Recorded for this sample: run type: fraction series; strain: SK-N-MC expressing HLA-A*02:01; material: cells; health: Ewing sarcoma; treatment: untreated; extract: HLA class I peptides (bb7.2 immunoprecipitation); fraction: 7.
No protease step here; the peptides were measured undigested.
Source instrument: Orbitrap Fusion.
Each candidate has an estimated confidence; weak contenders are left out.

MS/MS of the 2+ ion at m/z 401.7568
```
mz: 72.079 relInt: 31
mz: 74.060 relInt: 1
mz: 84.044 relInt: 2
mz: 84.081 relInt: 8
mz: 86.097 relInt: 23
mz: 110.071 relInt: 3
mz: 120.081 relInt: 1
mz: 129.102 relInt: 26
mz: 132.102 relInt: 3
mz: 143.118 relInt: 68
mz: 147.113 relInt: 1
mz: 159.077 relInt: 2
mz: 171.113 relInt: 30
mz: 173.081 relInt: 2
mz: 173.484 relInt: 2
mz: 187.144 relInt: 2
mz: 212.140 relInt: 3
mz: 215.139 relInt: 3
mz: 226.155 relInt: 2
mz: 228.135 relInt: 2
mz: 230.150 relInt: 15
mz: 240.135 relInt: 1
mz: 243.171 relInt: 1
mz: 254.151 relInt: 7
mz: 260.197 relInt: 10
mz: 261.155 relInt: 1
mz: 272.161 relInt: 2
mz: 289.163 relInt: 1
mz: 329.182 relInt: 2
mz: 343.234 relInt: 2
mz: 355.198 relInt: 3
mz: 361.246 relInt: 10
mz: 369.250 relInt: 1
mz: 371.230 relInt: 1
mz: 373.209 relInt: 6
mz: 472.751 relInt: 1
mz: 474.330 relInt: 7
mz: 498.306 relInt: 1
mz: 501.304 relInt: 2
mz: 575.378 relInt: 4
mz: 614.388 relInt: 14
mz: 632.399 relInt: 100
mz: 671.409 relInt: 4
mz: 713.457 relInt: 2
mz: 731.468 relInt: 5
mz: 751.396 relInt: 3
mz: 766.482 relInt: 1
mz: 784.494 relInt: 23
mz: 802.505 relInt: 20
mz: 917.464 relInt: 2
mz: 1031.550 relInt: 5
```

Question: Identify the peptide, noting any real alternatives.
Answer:
1) AVGTITKL, 0.99

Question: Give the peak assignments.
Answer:
ion	m/z
y6	632.40
a2	143.12
imm V	72.08
b2	171.11
imm L/I	86.10
precursor	802.51
internal TK	230.15
y6-H2O	614.39
y2	260.20
y3	361.25
imm K-NH3	84.08
y4	474.33
internal GTI-H2O	254.15
internal GTIT	373.21
y7	731.47
b7	671.41
y5	575.38
internal TK-H2O	212.14
y1	132.10
internal TI	215.14
b4	329.18
y7-H2O	713.46
b3	228.14
internal GT	159.08
y3-H2O	343.23
internal TI-CO	187.14
internal GTI	272.16
y2-NH3	243.17
internal VGTI	371.23
imm T	74.06

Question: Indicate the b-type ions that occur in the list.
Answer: b2, b3, b4 and b7.

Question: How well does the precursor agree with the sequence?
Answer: Calculated m/z: 401.7553; error: +3.8 ppm.

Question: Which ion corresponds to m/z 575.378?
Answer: mz=575.378; ion=y5; description=the last 5 residues (TITKL), charge 1+